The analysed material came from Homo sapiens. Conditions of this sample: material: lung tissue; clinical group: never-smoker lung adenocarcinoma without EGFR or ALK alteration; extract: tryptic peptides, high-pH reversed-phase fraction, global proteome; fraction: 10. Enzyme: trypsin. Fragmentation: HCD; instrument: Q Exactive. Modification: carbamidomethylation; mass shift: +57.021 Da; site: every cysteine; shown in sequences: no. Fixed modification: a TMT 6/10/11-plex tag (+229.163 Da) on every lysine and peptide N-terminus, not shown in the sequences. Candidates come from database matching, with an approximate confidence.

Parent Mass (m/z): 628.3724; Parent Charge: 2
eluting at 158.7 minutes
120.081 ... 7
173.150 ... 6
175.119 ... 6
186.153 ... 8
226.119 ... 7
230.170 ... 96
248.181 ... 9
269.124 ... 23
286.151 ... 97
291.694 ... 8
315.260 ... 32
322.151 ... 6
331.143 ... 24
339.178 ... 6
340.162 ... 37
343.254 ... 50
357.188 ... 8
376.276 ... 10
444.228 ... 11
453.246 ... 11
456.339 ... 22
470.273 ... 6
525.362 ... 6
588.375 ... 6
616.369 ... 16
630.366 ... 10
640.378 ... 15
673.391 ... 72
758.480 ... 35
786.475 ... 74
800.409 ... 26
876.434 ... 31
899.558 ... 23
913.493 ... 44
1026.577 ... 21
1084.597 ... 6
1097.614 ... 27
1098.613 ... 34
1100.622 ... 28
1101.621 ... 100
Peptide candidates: {"LLCGLLAE(-h2o)R": "90%"}
Mods: dehydration on E8 | Calculated monoisotopic mass: 1254.7321 Da | Share of listed intensity explained: 70% | Cleavages seen: 8 of 8 | Source protein: Macrophage migration inhibitory factor (MIF, P14174) | Position in protein: 79-87 | Organism: Homo sapiens | Order taken from the database: none
Fragment matches:
120.081 ... 7 (?)
173.150 ... 6 (?)
175.119 ... 6 (y1)
186.153 ... 8 (?)
226.119 ... 7 (?)
230.170 ... 96 (tag ion)
248.181 ... 9 (?)
269.124 ... 23 (y2-NH3)
286.151 ... 97 (y2)
291.694 ... 8 (?)
315.260 ... 32 (a1)
322.151 ... 6 (?)
331.143 ... 24 (internal LCG)
339.178 ... 6 (y3-H2O)
340.162 ... 37 (y3-NH3)
343.254 ... 50 (b1)
357.188 ... 8 (y3)
376.276 ... 10 (?)
444.228 ... 11 (internal LCGL)
453.246 ... 11 (y4-NH3)
456.339 ... 22 (b2)
470.273 ... 6 (y4)
525.362 ... 6 (?)
588.375 ... 6 (a3)
616.369 ... 16 (b3)
630.366 ... 10 (?)
640.378 ... 15 (y6)
673.391 ... 72 (b4)
758.480 ... 35 (a5)
786.475 ... 74 (b5)
800.409 ... 26 (y7)
876.434 ... 31 (?)
899.558 ... 23 (b6)
913.493 ... 44 (y8)
1026.577 ... 21 (?)
1084.597 ... 6 (?)
1097.614 ... 27 (?)
1098.613 ... 34 (?)
1100.622 ... 28 (?)
1101.621 ... 100 (?)